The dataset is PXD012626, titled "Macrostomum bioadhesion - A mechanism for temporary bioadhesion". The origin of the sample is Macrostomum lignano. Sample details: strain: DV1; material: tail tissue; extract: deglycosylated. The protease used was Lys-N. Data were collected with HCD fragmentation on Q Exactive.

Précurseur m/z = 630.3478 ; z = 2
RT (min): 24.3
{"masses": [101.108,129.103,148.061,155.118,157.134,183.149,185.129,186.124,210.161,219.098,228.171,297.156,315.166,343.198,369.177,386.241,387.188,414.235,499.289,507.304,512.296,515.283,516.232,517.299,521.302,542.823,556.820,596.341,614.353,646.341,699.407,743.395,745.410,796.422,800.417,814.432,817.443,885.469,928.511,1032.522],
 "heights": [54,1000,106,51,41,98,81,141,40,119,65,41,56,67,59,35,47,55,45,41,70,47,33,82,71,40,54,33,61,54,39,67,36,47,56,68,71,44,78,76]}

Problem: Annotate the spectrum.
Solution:
| m/z | ion |
|---|---|
| 148.061 | y1+ +E |
| 219.098 | y2+ +A |
| 517.299 | y5+ +GKL |
| 646.341 | y6+ +E |
| 745.410 | y7+ +V |
| 1032.522 | y10+ +DAT |
| 228.171 | b2+ +KV |
| 343.198 | b3+ +D |
| 414.235 | b4+ +A |
| 515.283 | b5+ +T |
| 614.353 | b6+ +V |
| 743.395 | b7+ +E |
| 800.417 | b8+ +G |
| 928.511 | b9+ +K |
| 521.302 | b10++ +L |
| 556.820 | b11++ +A |
| 499.289 | y5-H2O+ |
| 210.161 | b2-H2O+ |
| 596.341 | b6-H2O+ |
| 512.296 | b10-H2O++ |
| 101.108 | a1+ |
| 386.241 | a4+ |
| 157.134 | int. LA-CO |
| 185.129 | int. LA |
| 186.124 | int. GK |
| 297.156 | int. EGK-H2O |
| 315.166 | int. EGK |
| 387.188 | int. VDAT |

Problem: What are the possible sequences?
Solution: KVDATVEGKLAE [confident, 99%]

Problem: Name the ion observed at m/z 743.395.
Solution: The m/z 743.395 peak is b7+, meaning the first 7 residues (KVDATVE), charge 1+.

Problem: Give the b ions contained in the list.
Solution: b2, b3, b4, b5, b6, b7, b8, b9, b10 and b11.

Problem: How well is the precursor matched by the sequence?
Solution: The calculated value is m/z 630.3457, and the resulting error is +3.3 ppm.